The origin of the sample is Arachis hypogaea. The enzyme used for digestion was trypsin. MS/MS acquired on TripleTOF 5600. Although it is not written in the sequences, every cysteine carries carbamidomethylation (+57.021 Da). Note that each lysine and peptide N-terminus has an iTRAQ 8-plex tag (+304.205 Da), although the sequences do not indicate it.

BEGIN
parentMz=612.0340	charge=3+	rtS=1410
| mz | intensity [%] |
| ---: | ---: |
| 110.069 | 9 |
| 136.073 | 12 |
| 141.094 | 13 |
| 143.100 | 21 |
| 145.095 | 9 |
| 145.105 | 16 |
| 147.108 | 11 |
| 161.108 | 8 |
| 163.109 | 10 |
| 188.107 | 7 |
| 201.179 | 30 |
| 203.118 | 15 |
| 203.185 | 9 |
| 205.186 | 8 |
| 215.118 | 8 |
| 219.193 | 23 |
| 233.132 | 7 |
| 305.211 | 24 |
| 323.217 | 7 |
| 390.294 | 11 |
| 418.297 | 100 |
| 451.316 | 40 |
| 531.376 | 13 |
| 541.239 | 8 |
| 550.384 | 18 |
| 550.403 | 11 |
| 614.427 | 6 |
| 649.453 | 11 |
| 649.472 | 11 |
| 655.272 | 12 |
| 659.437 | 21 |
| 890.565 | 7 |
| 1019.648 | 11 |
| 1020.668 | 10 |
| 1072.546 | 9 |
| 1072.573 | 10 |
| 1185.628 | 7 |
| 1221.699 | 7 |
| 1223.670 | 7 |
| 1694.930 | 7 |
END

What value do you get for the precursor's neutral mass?
Taking the proton mass 1.00728 off the m/z and then multiplying by 3 gives 1833.080 Da.

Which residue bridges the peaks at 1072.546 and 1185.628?
Gap: 113.082 | Match: leucine or isoleucine (L/I) | Residue mass: 113.084

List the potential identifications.
IPVNDDNLVVK
Match probability: 99%
Competing matches: n/a

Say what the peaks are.
y1 451.32
y2 550.38
y3 649.45
b1 418.30
b3 614.43
b7 1072.55
b8 1185.63
intact tag 305.21

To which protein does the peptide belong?
Alpha-mannosidase (Ahy_A01g003960, A0A445EUB7), residues 530 to 540; the same sequence is also encoded elsewhere (other genes: 1).

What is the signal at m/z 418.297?
mz=418.297; ion=b1; description=the first residue (I), charge 1+

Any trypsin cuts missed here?
Count: 0.